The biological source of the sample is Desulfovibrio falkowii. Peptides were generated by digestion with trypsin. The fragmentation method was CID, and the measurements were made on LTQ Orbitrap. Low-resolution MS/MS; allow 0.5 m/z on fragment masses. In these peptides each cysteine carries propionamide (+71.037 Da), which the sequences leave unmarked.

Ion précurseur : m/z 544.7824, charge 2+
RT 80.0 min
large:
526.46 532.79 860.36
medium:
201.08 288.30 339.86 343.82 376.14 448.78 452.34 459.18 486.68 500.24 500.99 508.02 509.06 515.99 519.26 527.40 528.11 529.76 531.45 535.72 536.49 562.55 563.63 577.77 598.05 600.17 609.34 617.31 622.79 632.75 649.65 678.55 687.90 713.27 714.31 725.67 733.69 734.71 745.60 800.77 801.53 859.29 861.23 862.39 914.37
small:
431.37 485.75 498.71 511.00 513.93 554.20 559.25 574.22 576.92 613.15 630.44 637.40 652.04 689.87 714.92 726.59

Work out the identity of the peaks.
288.30 -> y2 +LR; 559.25 -> y5 +SAL; 630.44 -> y6 +A; 860.36 -> y8 +DD; 459.18 -> b4; 617.31 -> b6 +AS; 801.53 -> b8 +AL; 914.37 -> b9 +L; 201.08 -> a2; 535.72 -> parent-H2O++; 861.23 -> y8 M+1

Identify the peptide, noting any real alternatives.
#1 DIDDASALLR (firm, 99%)

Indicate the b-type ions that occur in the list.
b4, b6, b8 and b9.

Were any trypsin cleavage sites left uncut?
The peptide contains none.

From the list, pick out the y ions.
y2, y5, y6 and y8.